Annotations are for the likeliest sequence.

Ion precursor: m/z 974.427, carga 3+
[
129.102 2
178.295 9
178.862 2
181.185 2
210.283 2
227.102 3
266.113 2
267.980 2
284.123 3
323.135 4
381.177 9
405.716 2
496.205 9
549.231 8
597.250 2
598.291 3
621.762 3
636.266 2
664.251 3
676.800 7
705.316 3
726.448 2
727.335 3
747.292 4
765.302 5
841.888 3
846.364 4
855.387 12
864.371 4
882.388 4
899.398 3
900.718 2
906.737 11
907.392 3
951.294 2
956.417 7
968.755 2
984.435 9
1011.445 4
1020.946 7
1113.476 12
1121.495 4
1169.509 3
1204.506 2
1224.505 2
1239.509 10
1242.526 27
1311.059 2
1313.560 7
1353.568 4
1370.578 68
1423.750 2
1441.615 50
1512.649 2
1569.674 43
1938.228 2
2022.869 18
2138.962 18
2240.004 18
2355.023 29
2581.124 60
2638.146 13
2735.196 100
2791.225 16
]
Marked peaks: {"129.102": "y(1)-H2O", "227.102": "int. PE", "266.113": "b(3)-H2O", "284.123": "b(3)", "323.135": "b(4)-H2O", "381.177": "int. PGPE", "496.205": "int. PGPED", "549.231": "b(6)-H2O", "597.250": "int. PGPEDT", "598.291": "y(4)", "621.762": "y(9)++", "664.251": "b(7)-H2O", "727.335": "y(5)", "765.302": "b(8)-H2O", "841.888": "y(15)++", "855.387": "y(6)", "864.371": "b(9)-H2O", "882.388": "b(9)", "956.417": "y(17)++", "968.755": "prec-NH3+++", "984.435": "y(7)", "1011.445": "y(18)-H2O++", "1113.476": "y(8)", "1169.509": "y(21)-NH3++", "1224.505": "y(9)-H2O", "1239.509": "b(12)", "1242.526": "y(9)", "1311.059": "y(24)-NH3++", "1313.560": "y(10)", "1370.578": "y(11)", "1441.615": "y(12)", "1512.649": "y(13)", "1569.674": "y(14)", "2022.869": "y(18)-NH3", "2138.962": "y(19)", "2240.004": "y(20)", "2355.023": "y(21)", "2581.124": "y(23)", "2638.146": "y(24)", "2735.196": "y(25)"}
Top candidate: EGPGPEDTVQDNLGAAGAEEEQEEH[Carbamidomethyl]QK
How sure: weak, 60%
Runners-up: EGPGPEDTVQDNLGAAGAEEEQEE[Carbamidomethyl]HQK (very weak, 15%); other (very weak, 25%)
The peaks do not settle the modification site.
Precursor neutral mass: 2920.259 Da

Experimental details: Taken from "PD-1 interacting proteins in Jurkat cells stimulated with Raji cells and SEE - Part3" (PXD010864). The sample is from Homo sapiens. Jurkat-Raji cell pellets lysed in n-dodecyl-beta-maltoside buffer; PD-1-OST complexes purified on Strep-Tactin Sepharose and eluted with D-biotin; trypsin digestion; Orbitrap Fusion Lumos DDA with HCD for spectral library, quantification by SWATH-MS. Proteins were digested with trypsin. Which instrument? Orbitrap Fusion Lumos. The peak lists were processed by MaxQuant, which moves fragments of known charge to their 1+ m/z.